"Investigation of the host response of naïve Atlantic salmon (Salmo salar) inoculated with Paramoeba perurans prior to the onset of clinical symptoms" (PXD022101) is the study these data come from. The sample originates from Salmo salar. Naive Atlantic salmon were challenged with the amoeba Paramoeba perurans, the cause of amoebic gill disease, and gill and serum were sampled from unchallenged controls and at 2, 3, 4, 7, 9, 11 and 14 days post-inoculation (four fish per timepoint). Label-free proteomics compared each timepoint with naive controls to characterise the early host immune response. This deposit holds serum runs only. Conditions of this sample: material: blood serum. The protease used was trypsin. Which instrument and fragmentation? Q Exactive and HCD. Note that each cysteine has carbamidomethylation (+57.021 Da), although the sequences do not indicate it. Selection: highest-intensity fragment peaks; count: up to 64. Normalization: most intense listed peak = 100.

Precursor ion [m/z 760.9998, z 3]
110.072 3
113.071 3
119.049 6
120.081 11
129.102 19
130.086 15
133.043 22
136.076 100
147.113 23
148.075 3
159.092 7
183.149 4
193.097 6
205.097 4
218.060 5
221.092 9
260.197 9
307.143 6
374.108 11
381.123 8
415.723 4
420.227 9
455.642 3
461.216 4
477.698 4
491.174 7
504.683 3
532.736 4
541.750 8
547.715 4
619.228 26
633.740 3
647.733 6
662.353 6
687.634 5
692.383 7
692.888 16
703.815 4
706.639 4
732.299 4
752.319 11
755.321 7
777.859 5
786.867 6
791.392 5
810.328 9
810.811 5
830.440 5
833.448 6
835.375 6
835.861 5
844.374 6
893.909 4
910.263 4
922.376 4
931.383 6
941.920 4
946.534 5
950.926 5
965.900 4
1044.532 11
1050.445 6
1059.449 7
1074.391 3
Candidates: {"YGCNVDYVLDGPVEIECLK and a calcium ion in place of two protons (+37.947 Da), position not fixed by the fragments": 0.90}
Measured neutral mass: 2279.978 Da
Fragment assignments: 147.113 = y1 +K; 260.197 = y2 +L; 420.227 = y3 +C; 662.353 = y5 +IE; 791.392 = y6 +E; 1044.532 = y9 +GPV; 844.374 = y14^2; 893.909 = y15^2 +V; 950.926 = y16^2 +N; 687.634 = y17^3 +C; 1059.449 = y18^2 +G; 706.639 = y18^3; 221.092 = b2 +YG; 381.123 = b3 +C; 910.263 = b7; 129.102 = y1-H2O; 130.086 = y1-NH3; 835.375 = y14-H2O^2; 835.861 = y14-NH3^2; 941.920 = y16-H2O^2; 1050.445 = y18-H2O^2; 193.097 = a2; 755.321 = p-NH3^3; 218.060 = internal GC; 133.043 = C(cam) immonium; 136.076 = Y immonium